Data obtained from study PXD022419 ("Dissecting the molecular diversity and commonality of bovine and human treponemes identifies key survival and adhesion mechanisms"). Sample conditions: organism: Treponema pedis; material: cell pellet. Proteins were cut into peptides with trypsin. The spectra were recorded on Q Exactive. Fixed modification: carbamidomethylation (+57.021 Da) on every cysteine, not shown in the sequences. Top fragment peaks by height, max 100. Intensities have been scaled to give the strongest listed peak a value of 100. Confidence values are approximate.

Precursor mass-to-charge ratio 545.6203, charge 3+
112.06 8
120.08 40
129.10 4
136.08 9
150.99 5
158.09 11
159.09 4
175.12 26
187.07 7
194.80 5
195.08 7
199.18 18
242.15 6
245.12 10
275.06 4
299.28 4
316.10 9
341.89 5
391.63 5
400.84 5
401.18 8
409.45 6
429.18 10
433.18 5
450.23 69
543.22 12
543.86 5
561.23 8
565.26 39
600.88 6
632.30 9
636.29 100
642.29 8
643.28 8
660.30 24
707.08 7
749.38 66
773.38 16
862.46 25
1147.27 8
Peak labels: 175.12: y1 +R, 450.23: y4 +STS, 565.26: y5 +D, 636.29: y6 +A, 749.38: y7 +L, 862.46: y8 +L, 561.23: b5, 660.30: b6 +V, 773.38: b7 +L, 158.09: y1-NH3, 245.12: y2-NH3, 316.10: b3-NH3, 429.18: b4-NH3, 543.22: b5-H2O, 642.29: b6-H2O, 643.28: b6-NH3, 632.30: a6, 187.07: internal AD
Candidates:
1) QM[+15.9949]GLDVLLLADSTSR | 99%
Modifications: oxidation on M2; Mass error: +2.8 ppm; Bonds covered: 8 of 14; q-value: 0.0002; Observed mass: 1633.839 Da